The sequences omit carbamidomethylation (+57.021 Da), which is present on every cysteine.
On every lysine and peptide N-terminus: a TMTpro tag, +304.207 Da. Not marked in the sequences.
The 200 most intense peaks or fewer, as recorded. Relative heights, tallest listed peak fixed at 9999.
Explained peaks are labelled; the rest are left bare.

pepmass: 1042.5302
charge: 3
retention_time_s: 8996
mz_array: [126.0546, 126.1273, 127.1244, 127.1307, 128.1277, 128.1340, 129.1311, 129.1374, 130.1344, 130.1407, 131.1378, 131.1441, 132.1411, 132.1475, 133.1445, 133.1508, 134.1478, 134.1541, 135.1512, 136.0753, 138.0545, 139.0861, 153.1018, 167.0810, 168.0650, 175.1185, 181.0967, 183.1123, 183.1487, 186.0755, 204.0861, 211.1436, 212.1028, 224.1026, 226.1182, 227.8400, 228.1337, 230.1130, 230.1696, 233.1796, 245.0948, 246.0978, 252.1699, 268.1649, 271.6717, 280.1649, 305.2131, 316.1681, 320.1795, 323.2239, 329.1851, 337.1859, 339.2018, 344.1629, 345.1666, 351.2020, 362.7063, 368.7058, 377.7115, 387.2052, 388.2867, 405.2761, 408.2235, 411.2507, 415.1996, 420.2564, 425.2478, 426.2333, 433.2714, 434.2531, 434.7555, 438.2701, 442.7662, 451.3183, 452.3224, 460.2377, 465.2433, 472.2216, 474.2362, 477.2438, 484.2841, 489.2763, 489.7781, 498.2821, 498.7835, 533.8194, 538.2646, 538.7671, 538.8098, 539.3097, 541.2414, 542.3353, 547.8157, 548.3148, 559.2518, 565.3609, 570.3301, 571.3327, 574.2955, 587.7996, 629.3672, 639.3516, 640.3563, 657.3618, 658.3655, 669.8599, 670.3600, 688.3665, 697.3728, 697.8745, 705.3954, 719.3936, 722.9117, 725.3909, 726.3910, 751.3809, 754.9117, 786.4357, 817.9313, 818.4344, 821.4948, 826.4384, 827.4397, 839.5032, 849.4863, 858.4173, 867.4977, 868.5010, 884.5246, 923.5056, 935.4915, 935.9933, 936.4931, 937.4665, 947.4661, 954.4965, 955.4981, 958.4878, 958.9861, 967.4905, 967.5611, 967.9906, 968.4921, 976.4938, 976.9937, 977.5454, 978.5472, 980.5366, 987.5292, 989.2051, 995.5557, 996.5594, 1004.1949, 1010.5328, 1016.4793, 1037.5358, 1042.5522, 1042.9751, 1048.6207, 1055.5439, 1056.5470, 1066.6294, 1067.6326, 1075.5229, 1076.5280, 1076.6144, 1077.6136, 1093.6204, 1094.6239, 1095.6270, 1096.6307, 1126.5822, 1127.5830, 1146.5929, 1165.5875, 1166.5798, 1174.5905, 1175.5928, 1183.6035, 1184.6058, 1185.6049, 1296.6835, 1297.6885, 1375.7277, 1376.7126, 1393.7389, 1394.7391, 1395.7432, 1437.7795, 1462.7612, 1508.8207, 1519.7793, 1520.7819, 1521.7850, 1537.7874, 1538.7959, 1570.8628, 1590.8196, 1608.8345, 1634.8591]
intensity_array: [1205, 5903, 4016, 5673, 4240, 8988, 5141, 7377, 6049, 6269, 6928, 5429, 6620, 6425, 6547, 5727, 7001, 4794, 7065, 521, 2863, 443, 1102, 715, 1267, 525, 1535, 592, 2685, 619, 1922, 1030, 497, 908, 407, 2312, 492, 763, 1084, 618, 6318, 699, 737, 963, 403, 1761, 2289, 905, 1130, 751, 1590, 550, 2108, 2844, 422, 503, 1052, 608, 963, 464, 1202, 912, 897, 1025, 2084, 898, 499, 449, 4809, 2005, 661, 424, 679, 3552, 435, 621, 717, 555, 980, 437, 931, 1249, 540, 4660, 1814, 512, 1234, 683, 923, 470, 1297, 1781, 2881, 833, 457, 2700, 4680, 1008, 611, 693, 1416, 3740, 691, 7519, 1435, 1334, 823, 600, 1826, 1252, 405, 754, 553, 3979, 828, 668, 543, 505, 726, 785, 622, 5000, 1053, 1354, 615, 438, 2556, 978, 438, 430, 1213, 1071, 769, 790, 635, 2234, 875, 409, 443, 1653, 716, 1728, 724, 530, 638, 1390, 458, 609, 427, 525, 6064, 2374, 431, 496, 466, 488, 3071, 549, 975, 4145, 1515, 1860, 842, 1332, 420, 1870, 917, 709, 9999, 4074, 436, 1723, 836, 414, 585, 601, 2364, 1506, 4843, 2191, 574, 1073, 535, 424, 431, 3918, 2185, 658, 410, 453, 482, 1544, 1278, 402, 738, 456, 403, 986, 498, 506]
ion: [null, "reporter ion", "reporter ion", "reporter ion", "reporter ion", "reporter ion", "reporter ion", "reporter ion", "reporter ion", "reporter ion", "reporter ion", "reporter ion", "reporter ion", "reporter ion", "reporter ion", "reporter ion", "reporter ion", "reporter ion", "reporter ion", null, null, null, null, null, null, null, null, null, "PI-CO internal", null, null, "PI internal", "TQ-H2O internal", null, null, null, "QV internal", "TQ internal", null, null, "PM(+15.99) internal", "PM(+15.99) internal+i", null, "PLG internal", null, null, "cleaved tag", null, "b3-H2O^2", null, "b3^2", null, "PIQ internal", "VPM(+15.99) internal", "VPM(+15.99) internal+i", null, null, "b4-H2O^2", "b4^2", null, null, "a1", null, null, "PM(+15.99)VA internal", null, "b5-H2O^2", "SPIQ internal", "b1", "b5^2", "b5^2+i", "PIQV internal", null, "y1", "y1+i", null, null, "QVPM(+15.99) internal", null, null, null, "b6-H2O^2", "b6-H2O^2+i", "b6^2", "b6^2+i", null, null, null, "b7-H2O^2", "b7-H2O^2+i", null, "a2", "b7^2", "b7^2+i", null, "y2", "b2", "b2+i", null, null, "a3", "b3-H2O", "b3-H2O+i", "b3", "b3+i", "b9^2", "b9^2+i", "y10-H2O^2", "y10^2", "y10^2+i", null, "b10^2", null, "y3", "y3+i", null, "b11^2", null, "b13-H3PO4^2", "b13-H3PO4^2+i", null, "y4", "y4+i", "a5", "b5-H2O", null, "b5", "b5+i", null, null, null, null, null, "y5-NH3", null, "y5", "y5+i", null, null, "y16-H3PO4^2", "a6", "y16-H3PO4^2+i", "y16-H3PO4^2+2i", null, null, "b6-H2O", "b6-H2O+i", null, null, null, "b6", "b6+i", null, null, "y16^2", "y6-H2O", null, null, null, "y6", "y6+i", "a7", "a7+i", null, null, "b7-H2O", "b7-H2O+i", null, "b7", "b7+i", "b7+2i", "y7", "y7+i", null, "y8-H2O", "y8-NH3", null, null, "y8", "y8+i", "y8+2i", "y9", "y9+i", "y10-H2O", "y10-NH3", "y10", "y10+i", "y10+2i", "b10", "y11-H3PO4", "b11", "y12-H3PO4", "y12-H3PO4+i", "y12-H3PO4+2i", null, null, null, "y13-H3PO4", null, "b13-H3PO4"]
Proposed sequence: QHSPIQVPM(+15.99)VAGS(+79.97)PLGATQTCNK [secure, 99%]
Formula: C118[13C]14H220N33[15N]4O43PS2
Backbone bonds with an ion: 20 of 22
Species: Homo sapiens
Precursor neutral mass: 3124.569 Da

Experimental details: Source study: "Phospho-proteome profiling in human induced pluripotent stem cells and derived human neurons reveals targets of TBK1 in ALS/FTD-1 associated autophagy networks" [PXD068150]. Source organism: Homo sapiens. Experimental condition: method: TMTpro 18-plex, Orbitrap HCD MS2. Protease for the digest: trypsin. Fragmentation type: HCD.